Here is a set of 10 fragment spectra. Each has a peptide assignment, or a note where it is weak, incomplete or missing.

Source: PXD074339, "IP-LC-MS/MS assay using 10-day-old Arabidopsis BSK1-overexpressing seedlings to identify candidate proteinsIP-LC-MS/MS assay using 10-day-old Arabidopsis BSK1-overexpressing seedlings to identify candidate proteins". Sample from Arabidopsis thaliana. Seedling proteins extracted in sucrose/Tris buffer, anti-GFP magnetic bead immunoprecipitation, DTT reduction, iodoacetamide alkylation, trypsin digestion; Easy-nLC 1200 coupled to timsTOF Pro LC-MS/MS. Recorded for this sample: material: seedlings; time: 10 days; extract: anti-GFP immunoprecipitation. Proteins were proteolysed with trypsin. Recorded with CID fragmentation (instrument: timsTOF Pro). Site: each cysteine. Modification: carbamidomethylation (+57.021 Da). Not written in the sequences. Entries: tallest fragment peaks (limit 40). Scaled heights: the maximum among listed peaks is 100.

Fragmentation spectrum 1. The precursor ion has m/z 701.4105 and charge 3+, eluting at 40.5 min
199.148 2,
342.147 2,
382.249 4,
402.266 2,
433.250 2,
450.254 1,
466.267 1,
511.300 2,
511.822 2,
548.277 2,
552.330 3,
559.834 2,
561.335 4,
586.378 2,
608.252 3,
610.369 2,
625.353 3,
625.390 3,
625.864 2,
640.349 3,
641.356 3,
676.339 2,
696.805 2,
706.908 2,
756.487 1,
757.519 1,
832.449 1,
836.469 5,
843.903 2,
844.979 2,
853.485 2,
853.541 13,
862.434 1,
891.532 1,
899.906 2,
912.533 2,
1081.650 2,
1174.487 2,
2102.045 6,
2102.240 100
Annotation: y5 (586.38) | y7 (756.49) | y8 (853.54) | y10 (1081.65) | b6 (640.35) | b8 (836.47) | b10^2+ (511.30) | b12^2+ (625.35) | b3-NH3 (342.15) | b11-NH3^2+ (552.33) | b18-H2O^2+ (891.53) | precursor (2102.24)
Potential peptides:
#1 SDRAPIPVGKVEPAVAIVQR, 0.90

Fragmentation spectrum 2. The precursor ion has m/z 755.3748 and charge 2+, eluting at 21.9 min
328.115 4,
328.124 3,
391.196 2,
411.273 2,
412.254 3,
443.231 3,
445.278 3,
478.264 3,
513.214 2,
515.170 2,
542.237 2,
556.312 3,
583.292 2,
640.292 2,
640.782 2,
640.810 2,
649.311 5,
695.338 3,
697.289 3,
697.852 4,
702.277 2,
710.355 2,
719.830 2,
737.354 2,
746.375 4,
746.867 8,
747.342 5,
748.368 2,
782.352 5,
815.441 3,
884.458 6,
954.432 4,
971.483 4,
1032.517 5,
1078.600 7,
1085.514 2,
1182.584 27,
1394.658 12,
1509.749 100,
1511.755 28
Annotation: y4 (478.26) | y7 (782.35) | y9 (954.43) | b4 (443.23) | b5 (556.31) | b8 (815.44) | precursor-H2O^2+ (746.38) | precursor-NH3^2+ (746.87) | precursor (1509.75)
Potential peptides:
#1 KQGEITASGCPFSK, 0.90

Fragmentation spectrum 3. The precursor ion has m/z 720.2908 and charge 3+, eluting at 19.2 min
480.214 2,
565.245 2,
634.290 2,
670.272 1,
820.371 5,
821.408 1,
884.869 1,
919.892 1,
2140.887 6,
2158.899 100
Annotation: y5 (634.29) | y6 (820.37) | y9^2+ (565.25) | b11^2+ (670.27)
Potential peptides:
#1 SYREDSYEGDHWNESER, 0.60

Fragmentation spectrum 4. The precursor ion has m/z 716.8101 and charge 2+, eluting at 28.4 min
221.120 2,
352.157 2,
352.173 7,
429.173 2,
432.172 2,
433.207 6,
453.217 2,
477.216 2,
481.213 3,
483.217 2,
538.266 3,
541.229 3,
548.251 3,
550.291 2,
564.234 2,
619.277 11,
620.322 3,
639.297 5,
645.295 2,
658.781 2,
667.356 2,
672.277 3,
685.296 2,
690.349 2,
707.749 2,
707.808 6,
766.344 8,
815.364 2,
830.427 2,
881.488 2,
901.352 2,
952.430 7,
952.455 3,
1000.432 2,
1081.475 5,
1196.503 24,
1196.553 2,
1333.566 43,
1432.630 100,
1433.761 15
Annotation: y3 (433.21) | y5 (619.28) | y6 (766.34) | y7 (952.43) | y8 (1081.48) | y9 (1196.50) | y10 (1333.57) | b4 (481.21) | b8 (1000.43) | a4 (453.22) | precursor-H2O^2+ (707.81) | precursor (1432.63)
Potential peptides:
#1 VHDEWFADEER, 0.99

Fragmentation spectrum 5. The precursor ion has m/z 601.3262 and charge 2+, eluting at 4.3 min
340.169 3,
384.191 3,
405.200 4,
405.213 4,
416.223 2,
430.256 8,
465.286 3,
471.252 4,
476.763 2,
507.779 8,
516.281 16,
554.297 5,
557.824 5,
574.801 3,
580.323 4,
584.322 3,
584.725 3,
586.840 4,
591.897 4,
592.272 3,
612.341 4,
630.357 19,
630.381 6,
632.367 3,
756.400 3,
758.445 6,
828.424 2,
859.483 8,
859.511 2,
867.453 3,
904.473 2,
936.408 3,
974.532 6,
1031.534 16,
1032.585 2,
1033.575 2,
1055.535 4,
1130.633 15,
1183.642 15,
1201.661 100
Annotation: y3 (405.20) | y5 (630.36) | y6 (758.45) | y7 (859.48) | y7^2+ (430.26) | y8 (974.53) | y9 (1031.53) | y9^2+ (516.28) | y10 (1130.63) | b10 (1055.54) | y5-H2O (612.34) | b6-H2O (554.30)
Potential peptides:
#1 AVGDTKPKEEK, 0.99

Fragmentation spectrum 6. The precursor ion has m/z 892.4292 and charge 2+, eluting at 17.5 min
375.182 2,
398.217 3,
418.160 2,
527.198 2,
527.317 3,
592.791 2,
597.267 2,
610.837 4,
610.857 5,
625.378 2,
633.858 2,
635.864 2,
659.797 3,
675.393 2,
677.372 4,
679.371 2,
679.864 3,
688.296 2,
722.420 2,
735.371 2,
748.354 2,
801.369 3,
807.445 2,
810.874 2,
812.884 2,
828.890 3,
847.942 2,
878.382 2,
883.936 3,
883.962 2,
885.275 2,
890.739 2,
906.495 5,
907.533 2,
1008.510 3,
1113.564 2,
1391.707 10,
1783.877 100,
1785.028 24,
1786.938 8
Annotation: y3 (398.22) | y5 (625.38) | y8 (906.50) | y12 (1391.71) | b8 (878.38) | b15-NH3^2+ (810.87)
Potential peptides:
#1 SGTFPLCDGSHVKHNK, 0.90

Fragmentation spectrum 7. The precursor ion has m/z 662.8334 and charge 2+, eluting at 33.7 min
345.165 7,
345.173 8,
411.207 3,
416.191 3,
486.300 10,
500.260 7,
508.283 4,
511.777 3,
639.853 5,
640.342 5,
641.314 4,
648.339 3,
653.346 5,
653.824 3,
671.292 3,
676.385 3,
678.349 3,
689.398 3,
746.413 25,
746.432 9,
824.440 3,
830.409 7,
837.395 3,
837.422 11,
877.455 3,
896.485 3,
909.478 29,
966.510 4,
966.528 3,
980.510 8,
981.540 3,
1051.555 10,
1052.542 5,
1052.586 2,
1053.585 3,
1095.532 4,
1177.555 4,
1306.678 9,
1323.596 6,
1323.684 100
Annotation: y7 (689.40) | y8 (746.41) | y9 (909.48) | y10 (980.51) | y11 (1051.56) | b3 (345.17) | b4 (416.19) | y5-NH3 (486.30) | precursor-H2O^2+ (653.82)
Potential peptides:
#1 CLAAYGDAVSAVK, 0.90

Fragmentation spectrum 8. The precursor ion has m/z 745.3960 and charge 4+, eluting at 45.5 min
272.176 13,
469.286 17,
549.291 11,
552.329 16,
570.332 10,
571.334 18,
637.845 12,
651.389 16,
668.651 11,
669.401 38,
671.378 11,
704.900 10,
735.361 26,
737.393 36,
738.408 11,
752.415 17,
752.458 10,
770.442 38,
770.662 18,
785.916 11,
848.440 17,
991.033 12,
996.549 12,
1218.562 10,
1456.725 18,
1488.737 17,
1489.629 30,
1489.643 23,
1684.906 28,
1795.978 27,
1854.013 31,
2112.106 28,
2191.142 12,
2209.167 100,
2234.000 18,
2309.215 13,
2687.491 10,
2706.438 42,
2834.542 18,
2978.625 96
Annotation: y4 (549.29) | y6 (735.36) | y7 (848.44) | y14^2+ (785.92) | y17 (1854.01) | y19 (2112.11) | y20 (2209.17) | y25 (2706.44) | y26 (2834.54) | b5 (469.29) | b6 (570.33) | b7 (669.40) | b10 (996.55) | b14^2+ (704.90) | y20-H2O (2191.14) | b7-H2O (651.39)
Potential peptides:
#1 SGKPVTVTPEEGILIHVSQASLGECKNK, 0.90

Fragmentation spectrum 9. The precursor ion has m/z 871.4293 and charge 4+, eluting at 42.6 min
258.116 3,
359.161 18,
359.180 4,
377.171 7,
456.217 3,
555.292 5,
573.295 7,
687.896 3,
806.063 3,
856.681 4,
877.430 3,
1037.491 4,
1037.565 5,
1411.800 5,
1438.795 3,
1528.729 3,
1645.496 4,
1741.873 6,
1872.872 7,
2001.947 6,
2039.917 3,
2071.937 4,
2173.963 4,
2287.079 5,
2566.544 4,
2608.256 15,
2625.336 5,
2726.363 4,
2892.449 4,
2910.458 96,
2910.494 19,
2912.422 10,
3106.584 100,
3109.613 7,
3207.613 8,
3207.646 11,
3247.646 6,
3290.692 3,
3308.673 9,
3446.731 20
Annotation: y14 (1528.73) | y18 (1872.87) | y21 (2173.96) | y22 (2287.08) | y25 (2625.34) | y26 (2726.36) | y28 (2910.46) | y30 (3106.58) | y31 (3207.61) | y32 (3308.67) | b4 (377.17) | b6 (573.30) | y25-NH3 (2608.26) | y28-H2O (2892.45) | y32-H2O (3290.69) | b3-H2O (258.12) | b4-H2O (359.16) | b5-H2O (456.22) | b6-H2O (555.29) | precursor^2+ (1741.87)
Potential peptides:
#1 SSTTPVPSTPLKLTAEGGETGAVWDDGSHDDVKK, 0.90

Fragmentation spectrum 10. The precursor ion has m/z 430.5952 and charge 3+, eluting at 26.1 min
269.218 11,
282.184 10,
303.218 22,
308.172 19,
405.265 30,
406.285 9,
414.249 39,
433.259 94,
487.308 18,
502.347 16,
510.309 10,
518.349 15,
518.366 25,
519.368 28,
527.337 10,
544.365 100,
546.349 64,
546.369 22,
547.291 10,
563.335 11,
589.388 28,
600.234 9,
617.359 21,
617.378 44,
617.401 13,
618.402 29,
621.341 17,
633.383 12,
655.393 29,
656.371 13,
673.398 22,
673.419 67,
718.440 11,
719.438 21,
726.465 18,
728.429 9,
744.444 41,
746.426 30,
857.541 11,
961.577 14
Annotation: y2 (303.22) | y4 (544.37) | y5 (673.40) | y6 (744.44) | y7 (857.54) | b3 (433.26) | b4 (546.35) | b5 (617.38) | b6 (746.43) | y3-NH3 (414.25) | y4-NH3 (527.34) | y5-H2O (655.39) | y5-NH3 (656.37) | b6-H2O (728.43) | a3 (405.27) | a4 (518.35) | a5 (589.39)
Potential peptides:
#1 RLYIAELQKR, 0.99